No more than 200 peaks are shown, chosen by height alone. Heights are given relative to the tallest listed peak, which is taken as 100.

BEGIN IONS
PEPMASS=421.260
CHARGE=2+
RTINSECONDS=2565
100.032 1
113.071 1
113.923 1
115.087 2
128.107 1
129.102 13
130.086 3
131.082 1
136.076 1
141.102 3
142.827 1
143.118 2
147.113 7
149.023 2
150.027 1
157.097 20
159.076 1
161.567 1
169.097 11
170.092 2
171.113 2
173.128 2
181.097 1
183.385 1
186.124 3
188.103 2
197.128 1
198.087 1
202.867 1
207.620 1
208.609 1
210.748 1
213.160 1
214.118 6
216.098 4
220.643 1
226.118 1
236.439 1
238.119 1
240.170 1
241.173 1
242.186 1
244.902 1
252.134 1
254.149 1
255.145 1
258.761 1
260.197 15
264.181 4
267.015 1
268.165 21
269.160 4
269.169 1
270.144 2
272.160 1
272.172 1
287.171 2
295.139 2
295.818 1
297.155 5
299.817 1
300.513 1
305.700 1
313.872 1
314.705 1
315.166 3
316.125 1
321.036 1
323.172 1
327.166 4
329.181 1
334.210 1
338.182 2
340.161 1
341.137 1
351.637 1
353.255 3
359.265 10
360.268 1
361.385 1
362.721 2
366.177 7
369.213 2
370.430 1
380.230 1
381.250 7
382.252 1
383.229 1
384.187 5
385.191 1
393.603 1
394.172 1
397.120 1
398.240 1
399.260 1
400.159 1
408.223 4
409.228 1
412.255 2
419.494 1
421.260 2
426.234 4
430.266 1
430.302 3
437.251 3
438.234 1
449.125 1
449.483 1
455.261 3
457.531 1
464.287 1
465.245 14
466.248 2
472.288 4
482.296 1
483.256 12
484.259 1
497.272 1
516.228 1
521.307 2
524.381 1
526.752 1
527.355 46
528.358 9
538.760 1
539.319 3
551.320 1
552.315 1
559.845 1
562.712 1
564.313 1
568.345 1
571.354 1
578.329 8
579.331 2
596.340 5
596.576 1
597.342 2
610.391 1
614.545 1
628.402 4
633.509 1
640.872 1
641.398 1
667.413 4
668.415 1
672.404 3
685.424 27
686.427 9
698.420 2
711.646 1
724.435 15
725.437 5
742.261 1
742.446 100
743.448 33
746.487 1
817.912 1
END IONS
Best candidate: VGGTPAVLK, probability 99%
Elemental formula: C38H68N10O11 | Calculated mass: 840.5069 Da | Share of listed intensity explained: 77% | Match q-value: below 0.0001 | Source protein: dihydroxy-acid dehydratase (CHLRE_03g206600v5, A8IX80) | Organism: Chlamydomonas reinhardtii | Measured neutral mass: 840.505 Da
Fragment matches: a2 (129.102) | y1-NH3 (130.086) | int. GT-CO (131.082) | int. PA-CO (141.102) | int. AV-CO (143.118) | y1 (147.113) | b2 (157.097) | int. GT (159.076) | int. PA (169.097) | int. AV (171.113) | a3 (186.124) | int. GGT-H2O (198.087) | int. VL (213.160) | b3 (214.118) | int. GGT (216.098) | y2-H2O (242.186) | int. TPA-H2O (252.134) | y2 (260.197) | y5 2+ (264.181) | int. PAV (268.165) | int. PAV 13C (269.169) | int. TPA (270.144) | a4 (287.171) | b4-H2O (297.155) | y6-H2O 2+ (305.700) | y6 2+ (314.705) | b4 (315.166) | int. GTPA (327.166) | y7-H2O 2+ (334.210) | y3 (359.265) | y3 13C (360.268) | y8-H2O 2+ (362.721) | int. TPAV (369.213) | int. PAVL (381.250) | int. PAVL 13C (382.252) | precursor-H2O 2+ (412.255) | precursor 2+ (421.260) | y4 (430.302) | a6 (455.261) | b6-H2O (465.245) | b6-H2O 13C (466.248) | b6 (483.256) | b6 13C (484.259) | y5 (527.355) | y5 13C (528.358) | b7-H2O (564.313) | y6-H2O (610.391) | y6 (628.402) | y7-H2O (667.413) | y7-H2O 13C (668.415) | y7 (685.424) | y7 13C (686.427) | y8-H2O (724.435) | y8-H2O 13C (725.437) | y8 (742.446) | y8 13C (743.448)

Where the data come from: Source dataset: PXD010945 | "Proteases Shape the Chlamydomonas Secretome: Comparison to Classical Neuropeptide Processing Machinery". Material from Chlamydomonas reinhardtii was analysed. The sample: material: soluble secretome of mating gametes; extract: SDS-PAGE gel slice, tryptic digest. Proteolytic enzyme: trypsin. What were the spectra measured on? Orbitrap Fusion.